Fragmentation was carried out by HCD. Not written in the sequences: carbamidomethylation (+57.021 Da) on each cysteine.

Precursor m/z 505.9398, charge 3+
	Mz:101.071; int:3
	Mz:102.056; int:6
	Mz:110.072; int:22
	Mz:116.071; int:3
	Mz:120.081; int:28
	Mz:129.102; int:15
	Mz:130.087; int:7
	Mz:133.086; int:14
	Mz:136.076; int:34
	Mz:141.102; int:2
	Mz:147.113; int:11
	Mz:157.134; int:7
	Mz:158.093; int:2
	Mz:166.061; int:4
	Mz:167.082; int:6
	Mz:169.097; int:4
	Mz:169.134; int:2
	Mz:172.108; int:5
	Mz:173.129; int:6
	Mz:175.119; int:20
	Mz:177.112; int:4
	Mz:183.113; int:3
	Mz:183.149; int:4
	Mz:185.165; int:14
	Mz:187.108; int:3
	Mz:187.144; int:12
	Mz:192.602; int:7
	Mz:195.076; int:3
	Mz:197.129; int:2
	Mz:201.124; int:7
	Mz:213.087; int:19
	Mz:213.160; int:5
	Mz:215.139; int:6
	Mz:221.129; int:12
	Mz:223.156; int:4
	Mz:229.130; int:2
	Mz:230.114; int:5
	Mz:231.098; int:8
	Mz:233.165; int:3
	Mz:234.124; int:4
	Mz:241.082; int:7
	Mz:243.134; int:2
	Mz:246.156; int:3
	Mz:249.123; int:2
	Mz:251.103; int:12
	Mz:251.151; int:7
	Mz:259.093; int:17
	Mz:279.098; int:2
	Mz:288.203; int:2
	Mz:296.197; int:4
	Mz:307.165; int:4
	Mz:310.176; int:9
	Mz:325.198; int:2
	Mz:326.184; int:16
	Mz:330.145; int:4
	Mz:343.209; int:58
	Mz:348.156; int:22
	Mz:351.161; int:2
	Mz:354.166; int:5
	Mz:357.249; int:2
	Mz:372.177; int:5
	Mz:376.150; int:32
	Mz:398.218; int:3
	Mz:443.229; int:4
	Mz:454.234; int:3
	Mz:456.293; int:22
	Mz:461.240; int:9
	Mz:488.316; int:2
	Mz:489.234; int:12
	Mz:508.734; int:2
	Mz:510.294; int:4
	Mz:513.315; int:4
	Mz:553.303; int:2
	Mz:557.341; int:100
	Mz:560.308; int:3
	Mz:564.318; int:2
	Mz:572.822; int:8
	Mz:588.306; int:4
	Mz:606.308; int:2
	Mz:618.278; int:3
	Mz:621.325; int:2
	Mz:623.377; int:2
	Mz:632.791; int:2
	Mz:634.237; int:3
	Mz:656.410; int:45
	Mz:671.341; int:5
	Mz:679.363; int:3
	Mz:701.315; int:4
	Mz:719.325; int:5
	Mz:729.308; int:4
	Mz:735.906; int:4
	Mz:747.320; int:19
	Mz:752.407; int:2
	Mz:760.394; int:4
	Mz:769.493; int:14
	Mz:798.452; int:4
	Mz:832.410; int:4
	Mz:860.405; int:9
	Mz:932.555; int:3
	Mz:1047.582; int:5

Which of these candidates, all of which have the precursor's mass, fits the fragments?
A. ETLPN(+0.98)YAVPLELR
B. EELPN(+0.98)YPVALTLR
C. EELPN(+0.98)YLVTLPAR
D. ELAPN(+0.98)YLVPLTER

Choice C, EELPN(+0.98)YLVTLPAR.

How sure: very high, 99%
Ion assignments: 175.119 is y1 | 246.156 is y2 | 343.209 is y3 | 172.108 is y3++ | 456.293 is y4 | 557.341 is y5 | 656.410 is y6 | 769.493 is y7 | 932.555 is y8 | 1047.582 is y9 | 572.822 is y10++ | 259.093 is b2 | 372.177 is b3 | 747.320 is b6 | 860.405 is b7 | 158.093 is y1-NH3 | 229.130 is y2-NH3 | 325.198 is y3-H2O | 326.184 is y3-NH3 | 241.082 is b2-H2O | 354.166 is b3-H2O | 729.308 is b6-H2O | 102.056 is a1 | 231.098 is a2 | 719.325 is a6 | 832.410 is a7 | 141.102 is int. PA-CO | 169.097 is int. PA | 173.129 is int. VT-CO | 183.113 is int. VT-H2O | 185.165 is int. LV-CO | 187.144 is int. TL-CO | 197.129 is int. TL-H2O | 201.124 is int. VT | 213.087 is int. PN(+0.98) | 213.160 is int. LV | 215.139 is int. TL | 243.134 is int. EL | 251.103 is int. N(+0.98)Y-CO | 279.098 is int. N(+0.98)Y | 376.150 is int. PN(+0.98)Y | 489.234 is int. LPN(+0.98)Y | 588.306 is int. PN(+0.98)YLV | 136.076 is imm Y